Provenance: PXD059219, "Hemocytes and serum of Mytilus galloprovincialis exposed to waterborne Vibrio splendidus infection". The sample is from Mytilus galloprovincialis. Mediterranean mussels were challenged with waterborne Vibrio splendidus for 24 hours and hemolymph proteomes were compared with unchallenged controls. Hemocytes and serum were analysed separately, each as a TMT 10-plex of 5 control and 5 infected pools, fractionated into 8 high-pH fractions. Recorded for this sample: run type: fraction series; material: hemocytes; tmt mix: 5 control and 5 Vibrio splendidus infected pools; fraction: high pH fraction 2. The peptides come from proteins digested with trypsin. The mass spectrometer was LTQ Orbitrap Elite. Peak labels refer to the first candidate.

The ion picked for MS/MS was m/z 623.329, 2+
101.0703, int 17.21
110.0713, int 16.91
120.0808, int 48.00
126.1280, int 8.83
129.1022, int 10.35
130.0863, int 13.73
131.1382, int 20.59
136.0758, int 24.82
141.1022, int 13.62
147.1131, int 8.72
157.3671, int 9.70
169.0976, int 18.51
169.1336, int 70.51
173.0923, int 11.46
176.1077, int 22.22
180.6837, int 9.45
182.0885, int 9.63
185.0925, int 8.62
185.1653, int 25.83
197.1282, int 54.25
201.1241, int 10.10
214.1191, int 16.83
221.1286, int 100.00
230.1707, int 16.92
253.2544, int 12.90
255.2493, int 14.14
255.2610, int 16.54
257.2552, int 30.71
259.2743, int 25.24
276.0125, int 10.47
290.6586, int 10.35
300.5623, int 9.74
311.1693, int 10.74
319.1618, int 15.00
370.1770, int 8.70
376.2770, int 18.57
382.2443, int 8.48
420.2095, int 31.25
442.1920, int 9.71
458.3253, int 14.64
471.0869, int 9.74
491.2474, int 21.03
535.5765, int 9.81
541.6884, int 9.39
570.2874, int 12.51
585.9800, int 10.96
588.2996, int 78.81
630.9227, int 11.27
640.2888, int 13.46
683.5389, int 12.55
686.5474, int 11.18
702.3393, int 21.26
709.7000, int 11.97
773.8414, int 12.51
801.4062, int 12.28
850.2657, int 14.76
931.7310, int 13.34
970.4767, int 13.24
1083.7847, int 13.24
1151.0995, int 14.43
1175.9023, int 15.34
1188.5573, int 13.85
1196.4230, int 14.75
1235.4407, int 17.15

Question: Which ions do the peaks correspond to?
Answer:
147.1131,y1
319.1618,y3
420.2095,y4
491.2474,y5
588.2996,y6
702.3393,y7
801.4062,y8
129.1022,y1-18
130.0863,y1-17
570.2874,y6-18
221.1286,a2
311.1693,int VNP
442.1920,int PATGD
120.0808,imm(F)

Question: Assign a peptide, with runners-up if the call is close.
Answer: TFPVVNPATGDK (almost certain, 99%)